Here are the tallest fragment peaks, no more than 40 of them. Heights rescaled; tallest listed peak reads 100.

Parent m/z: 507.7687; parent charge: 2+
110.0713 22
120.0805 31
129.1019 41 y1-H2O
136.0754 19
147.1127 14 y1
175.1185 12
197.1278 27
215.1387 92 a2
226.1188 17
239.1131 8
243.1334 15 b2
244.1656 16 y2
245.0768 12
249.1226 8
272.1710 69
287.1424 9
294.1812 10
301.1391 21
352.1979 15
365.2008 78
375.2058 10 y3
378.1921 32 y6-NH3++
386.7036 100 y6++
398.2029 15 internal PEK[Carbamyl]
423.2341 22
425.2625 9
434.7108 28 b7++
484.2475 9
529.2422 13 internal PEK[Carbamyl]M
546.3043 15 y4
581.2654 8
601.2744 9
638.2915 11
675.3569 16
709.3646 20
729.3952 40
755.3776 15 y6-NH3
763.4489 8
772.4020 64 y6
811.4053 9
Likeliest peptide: ELPEK[Carbamyl]MPK
How sure: 0.90
Error: +1.3 ppm
Cleavages seen: 5 of 7
Protein's organism: Homo sapiens
Measured neutral mass: 1013.523 Da
Residues whose order the peaks leave open: E1-L2, P3-E4

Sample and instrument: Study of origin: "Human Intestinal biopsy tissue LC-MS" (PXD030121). Organism: Homo sapiens. Sample details: material: colon biopsy tissue; clinical group: severe ulcerative colitis; treatment: none (no infliximab history). Digest: trypsin. How were the spectra acquired? On Orbitrap Exploris 480, using HCD.